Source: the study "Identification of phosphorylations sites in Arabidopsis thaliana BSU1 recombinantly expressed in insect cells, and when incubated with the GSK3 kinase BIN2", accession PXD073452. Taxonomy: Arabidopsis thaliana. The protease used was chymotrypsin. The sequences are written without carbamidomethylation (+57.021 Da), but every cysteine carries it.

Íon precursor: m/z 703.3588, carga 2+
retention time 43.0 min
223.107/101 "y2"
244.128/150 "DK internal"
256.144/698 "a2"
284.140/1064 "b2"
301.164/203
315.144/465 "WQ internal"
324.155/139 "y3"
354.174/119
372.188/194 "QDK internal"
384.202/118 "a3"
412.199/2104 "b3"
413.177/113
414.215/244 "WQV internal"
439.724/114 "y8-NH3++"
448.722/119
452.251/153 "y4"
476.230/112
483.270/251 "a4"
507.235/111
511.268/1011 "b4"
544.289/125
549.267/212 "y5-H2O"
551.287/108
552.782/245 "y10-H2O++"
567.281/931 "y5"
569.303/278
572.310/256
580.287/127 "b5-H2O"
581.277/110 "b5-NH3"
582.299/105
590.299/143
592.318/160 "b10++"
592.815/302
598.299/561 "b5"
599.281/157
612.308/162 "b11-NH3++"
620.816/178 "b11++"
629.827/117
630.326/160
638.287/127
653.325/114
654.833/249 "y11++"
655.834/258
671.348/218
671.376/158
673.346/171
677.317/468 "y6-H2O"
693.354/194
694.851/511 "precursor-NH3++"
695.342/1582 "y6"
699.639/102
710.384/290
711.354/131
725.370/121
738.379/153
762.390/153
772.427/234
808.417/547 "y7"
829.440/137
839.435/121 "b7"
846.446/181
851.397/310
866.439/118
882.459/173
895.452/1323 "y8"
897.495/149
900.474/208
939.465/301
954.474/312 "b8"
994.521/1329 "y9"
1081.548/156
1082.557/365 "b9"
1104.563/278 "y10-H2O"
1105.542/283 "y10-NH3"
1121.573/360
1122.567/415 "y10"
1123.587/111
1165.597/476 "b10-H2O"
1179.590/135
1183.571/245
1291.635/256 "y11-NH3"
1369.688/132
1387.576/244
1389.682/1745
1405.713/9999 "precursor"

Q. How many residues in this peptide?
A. Length: 12 residues.

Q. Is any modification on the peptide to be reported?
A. No modification to report.

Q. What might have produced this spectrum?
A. PWQVSLQDKTGF
Chance of being right: 99%

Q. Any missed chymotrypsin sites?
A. Missed after W2 and L6; count 2.

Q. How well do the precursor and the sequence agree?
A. The deviation from the calculated m/z of 703.3592 is -0.5 ppm.

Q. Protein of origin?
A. Chymotrypsinogen A (P00766, Bos taurus), residues 28 to 39.